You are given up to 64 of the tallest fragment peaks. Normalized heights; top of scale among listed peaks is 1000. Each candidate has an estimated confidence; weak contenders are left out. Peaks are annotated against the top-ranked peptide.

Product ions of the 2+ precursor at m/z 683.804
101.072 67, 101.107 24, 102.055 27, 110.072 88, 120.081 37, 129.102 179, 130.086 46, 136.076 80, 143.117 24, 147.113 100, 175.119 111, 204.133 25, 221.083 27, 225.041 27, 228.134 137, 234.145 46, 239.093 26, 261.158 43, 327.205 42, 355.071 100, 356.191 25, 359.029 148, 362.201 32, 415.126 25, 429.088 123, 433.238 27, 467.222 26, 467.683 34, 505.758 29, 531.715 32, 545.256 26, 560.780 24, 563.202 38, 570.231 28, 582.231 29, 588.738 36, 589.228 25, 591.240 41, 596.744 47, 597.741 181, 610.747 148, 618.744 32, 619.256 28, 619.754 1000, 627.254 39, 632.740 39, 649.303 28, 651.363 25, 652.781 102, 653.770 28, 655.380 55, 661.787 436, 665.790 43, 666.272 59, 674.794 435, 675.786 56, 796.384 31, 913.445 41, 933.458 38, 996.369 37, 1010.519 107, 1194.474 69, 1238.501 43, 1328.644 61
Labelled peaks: 147.113 y1 +K, 204.133 y2 +G, 261.158 y3 +G, 362.201 y4 +T, 433.238 y5 +A, 570.231 y10²⁺, 627.254 y11²⁺ +N, 228.134 b2 +IN, 327.205 b3 +V, 129.102 y1-H2O, 130.086 y1-NH3, 582.231 y6-H2O, 618.744 y11-NH3²⁺, 674.794 parent-H2O²⁺, 101.107 immonium K, 136.076 immonium Y
Best hit: INVYYNEATGGK plus a calcium ion in place of two protons (+37.947 Da), site not determined
Confidence: 0.75

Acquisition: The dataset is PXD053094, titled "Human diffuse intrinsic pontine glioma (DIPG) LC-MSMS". Derived from Homo sapiens. Recorded for this sample: material: anti-Flag immunoprecipitate from whole-cell lysate; extract: Flag affinity pull-down, SDS-PAGE gel bands. The digestion used trypsin. Note that the data were acquired on Q Exactive HF with HCD fragmentation.